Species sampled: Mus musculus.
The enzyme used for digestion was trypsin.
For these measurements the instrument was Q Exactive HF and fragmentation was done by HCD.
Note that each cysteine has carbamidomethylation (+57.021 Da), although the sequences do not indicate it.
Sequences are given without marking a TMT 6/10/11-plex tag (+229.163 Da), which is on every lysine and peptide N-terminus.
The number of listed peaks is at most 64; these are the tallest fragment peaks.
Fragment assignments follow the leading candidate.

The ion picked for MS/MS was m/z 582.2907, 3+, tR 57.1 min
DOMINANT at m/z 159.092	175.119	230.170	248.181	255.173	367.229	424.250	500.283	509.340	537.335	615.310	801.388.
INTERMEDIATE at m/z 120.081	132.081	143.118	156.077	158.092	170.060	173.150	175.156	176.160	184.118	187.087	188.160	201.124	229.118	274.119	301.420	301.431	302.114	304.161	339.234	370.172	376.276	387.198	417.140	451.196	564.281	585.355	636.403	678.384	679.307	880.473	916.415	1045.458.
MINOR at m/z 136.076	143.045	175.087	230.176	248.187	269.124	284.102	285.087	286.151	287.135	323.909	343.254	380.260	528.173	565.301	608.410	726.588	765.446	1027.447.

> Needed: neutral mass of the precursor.
1743.850 Da, found by subtracting 1.00728 from the m/z and multiplying the difference by 3.

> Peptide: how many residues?
It contains 12 residues.

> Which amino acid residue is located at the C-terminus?
Arginine, i.e. R.

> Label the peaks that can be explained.
y_1 (175.12); y_2 (304.16); y_3 (451.20); y_4 (564.28); y_5 (679.31); b_1 (367.23); b_1++ (184.12); b_2 (424.25); b_3 (537.34); b_4 (636.40); b_5 (765.45); b_6 (880.47); y_1-NH3 (158.09); y_2-H2O (286.15); y_2-NH3 (287.14); y_3-CH4SO (387.20); y_4-CH4SO (500.28); y_5-CH4SO (615.31); y_6-CH4SO (801.39); y_7-CH4SO (916.42); y_8-CH4SO (1045.46); a_1 (339.23); a_3 (509.34); a_4 (608.41); int(VE-CO) (201.12); int(VE) (229.12); int(DW-CO) (274.12); int(DW) (302.11); int(DWD) (417.14); imm(W) (159.09); intact tag (230.17)

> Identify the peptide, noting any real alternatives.
1) HGIVEDWDLM(+15.99)ER (confidence 99%)

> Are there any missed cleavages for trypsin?
No missed cleavages.